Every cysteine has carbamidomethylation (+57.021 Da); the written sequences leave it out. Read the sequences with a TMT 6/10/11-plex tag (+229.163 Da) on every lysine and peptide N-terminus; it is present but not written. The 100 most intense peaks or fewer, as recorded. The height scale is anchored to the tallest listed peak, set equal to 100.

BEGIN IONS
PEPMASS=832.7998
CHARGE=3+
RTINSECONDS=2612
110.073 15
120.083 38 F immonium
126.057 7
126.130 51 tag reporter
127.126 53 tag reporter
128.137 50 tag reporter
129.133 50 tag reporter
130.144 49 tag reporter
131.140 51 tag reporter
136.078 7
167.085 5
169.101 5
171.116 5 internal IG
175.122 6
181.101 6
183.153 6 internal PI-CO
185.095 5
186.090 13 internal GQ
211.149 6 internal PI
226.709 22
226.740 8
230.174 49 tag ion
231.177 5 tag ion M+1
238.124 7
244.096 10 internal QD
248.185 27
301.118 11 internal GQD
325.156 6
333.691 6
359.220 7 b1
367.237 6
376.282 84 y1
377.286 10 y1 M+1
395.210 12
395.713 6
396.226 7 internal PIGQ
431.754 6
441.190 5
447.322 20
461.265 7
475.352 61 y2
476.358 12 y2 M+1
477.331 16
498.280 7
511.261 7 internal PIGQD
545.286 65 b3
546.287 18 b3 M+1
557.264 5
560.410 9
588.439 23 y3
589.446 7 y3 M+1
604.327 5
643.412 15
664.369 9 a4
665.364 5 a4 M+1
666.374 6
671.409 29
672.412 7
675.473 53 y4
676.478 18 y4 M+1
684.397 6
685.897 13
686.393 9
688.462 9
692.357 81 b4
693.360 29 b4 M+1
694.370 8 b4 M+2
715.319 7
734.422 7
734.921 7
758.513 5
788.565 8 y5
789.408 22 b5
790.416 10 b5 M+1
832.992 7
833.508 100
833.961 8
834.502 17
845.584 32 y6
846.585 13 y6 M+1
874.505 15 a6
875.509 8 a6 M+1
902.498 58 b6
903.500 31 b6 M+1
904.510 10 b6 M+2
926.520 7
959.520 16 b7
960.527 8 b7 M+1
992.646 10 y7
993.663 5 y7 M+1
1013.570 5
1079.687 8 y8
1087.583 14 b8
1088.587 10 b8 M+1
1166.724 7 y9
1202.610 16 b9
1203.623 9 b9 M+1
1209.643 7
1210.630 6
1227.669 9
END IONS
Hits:
#1 EADFPIGQDQSSFGLSLVK [secure, 99%]
Monoisotopic mass: 2495.3313 Da; Error: +18.5 ppm; Intensity explained: 71%; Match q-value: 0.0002

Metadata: Taxonomy: Arabidopsis thaliana. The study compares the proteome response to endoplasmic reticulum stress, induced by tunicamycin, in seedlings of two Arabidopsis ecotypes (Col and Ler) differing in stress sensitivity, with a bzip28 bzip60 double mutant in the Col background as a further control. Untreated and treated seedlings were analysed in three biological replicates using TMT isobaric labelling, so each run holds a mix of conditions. Conditions of this sample: material: whole seedlings. Digestion enzyme: trypsin. Acquisition: HCD on Q Exactive.